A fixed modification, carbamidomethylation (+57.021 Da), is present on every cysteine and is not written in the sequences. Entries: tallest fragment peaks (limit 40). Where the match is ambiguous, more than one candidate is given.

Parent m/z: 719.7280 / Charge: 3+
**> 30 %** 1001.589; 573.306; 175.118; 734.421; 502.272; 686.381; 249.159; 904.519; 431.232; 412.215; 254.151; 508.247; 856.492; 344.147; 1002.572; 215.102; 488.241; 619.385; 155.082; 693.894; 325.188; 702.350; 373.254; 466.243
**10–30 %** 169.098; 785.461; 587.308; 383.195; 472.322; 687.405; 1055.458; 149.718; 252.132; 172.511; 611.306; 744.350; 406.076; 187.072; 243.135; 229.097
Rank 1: LYPGVASPLSGNPGIDFVVVR
Assignment confidence: 90%
Not ruled out: none close
PTMs: none
Formula: C100H157N25O28
Precursor error: -0.4 ppm
Matched intensity: 40%
Cleavages seen: 8 of 20
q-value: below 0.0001
Species: Mycobacterium tuberculosis
Neutral mass: 2156.162 Da
Order not shown by the fragments: L1-G4, V5-N12, G14-I15
Peak assignments:
mz,ion
175.118,y1
373.254,y3
472.322,y4
619.385,y5
734.421,y6
904.519,y8
1001.589,y9
431.232,b4
249.159,a2
254.151,int. PGV
325.188,int. PGVA
412.215,int. PGVAS

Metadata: The sample analysed here came from Mycobacterium tuberculosis. Sample details: material: cells; medium: Middlebrook 7H9 with OADC; extract: whole-cell lysate, in-gel trypsin digest. Peptides were produced with trypsin as the protease. Instrument | Q Exactive.